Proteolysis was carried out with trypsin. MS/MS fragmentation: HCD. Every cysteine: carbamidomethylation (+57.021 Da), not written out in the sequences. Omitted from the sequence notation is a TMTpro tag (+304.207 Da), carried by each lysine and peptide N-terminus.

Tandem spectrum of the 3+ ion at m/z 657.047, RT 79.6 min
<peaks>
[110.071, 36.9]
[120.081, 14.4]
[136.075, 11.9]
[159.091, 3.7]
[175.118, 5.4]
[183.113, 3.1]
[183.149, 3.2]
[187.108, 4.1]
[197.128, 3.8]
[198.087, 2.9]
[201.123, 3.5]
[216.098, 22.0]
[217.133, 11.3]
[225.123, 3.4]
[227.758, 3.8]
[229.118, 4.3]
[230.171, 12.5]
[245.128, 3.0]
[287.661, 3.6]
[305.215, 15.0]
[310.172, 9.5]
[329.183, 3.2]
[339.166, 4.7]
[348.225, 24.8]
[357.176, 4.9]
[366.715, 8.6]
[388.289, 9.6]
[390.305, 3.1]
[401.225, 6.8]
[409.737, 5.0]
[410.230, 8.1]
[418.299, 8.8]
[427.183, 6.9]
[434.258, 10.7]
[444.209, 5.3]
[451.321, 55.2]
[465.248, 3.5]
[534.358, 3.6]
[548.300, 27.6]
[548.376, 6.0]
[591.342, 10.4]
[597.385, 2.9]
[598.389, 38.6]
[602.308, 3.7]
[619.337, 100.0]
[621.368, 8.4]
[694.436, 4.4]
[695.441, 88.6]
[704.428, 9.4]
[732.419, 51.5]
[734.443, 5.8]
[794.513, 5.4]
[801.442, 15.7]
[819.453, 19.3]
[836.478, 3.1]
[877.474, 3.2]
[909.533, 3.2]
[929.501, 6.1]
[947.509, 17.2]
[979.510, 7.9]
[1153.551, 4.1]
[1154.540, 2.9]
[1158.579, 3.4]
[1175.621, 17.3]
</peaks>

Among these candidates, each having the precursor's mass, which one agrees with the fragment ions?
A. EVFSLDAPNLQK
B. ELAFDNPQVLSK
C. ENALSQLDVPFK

(C)

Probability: 0.99
Explained peaks:
619.337 → b3
695.441 → y3
451.321 → y1
732.419 → b4
598.389 → y2
548.300 → b2
348.225 → y3++
216.098 → SQ internal
819.453 → b5
1175.621 → b8
947.509 → b6
801.442 → b5-H2O
305.215 → intact tag
120.081 → F immonium
217.133 → PF-CO internal
434.258 → b1
591.342 → a3
704.428 → a4
929.501 → b6-H2O
794.513 → y4
444.209 → SQLD internal
357.176 → QLD internal
229.118 → LD internal
197.128 → VP internal
602.308 → b3-NH3
201.123 → LS internal
329.183 → LSQ internal
909.533 → y5
183.113 → LS-H2O internal
245.128 → PF internal
198.087 → SQ-H2O internal